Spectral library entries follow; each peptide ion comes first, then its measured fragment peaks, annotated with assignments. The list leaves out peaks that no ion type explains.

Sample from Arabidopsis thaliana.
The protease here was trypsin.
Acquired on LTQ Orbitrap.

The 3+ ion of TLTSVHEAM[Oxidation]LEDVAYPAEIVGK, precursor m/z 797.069
136.075 145 [Imm-Y];
169.096 76 [int PA];
187.144 521 [a2];
204.134 122 [y2];
215.138 234 [b2];
298.139 174 [int PAE];
303.203 155 [y3];
316.189 107 [b3];
357.213 198 [y7^2+];
411.224 226 [int PAEI];
416.288 127 [y4];
484.731 176 [b9-H2O^2+];
493.737 165 [b9^2+];
614.801 140 [b11^2+];
639.341 82 [b6];
663.305 233 [b12-H2O^2+];
672.315 375 [b12^2+];
713.419 1000 [y7];
839.422 137 [b8];
876.484 512 [y8];
947.518 487 [y9];
986.464 270 [b9];
1046.584 92 [y10];
1161.620 132 [y11];
1228.579 99 [b11];
1343.620 100 [b12]
Assignment confidence: almost certain, 99%